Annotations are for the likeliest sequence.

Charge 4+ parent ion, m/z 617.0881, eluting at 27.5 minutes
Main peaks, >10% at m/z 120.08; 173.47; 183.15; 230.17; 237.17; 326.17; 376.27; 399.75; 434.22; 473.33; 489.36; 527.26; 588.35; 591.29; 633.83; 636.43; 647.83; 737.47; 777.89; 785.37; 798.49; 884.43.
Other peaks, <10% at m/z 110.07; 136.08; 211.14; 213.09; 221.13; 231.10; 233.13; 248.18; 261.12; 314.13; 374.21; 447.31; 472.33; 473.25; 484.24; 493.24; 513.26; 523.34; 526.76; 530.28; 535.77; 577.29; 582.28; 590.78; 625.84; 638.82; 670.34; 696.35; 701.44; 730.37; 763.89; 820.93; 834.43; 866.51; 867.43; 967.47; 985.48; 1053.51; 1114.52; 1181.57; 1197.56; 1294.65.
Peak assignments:
  376.27 y1
  473.33 y2
  237.17 y2^2+
  588.35 y3
  701.44 y4
  798.49 y5
  399.75 y5^2+
  730.37 b4
  867.43 b5
  434.22 b5^2+
  1053.51 b6
  527.26 b6^2+
  1181.57 b7
  591.29 b7^2+
  1294.65 b8
  647.83 b8^2+
  696.35 b9^2+
  777.89 b10^2+
  834.43 b11^2+
  582.28 b7-H2O^2+
  638.82 b8-H2O^2+
  183.15 int IP-CO
  211.14 int IP
  213.09 int DP
  233.13 int PY-CO
  261.12 int PY
  326.17 int PLD
  374.21 int IPY
  110.07 imm. H
  136.08 imm. Y
  230.17 whole tag
Peptide: (tmt)-AYHEHWQIPYLPLDPK(tmt)
Confidence: 99%
Other contenders: none found
Elemental formula: C113[13C]8H175N25[15N]2O28
Calculated monoisotopic mass: 2464.3309 Da
Explained intensity: 65%
Species: Chaetomium thermophilum
Neutral mass: 2464.323 Da
Stretches of unproven order: A1-E4

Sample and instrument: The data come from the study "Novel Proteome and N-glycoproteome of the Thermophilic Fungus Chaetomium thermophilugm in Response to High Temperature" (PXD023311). organism=Thermochaetoides thermophila. The sample: strain: CGMCC 3.17990; material: mycelium; medium: CCM medium; time: 3 days growth; temperature: 30, 50 and 55 °C mixed in one TMT set; fraction: 3. For digestion, trypsin was used. Mass spectrometer: Q Exactive Plus. Fragmentation method: HCD.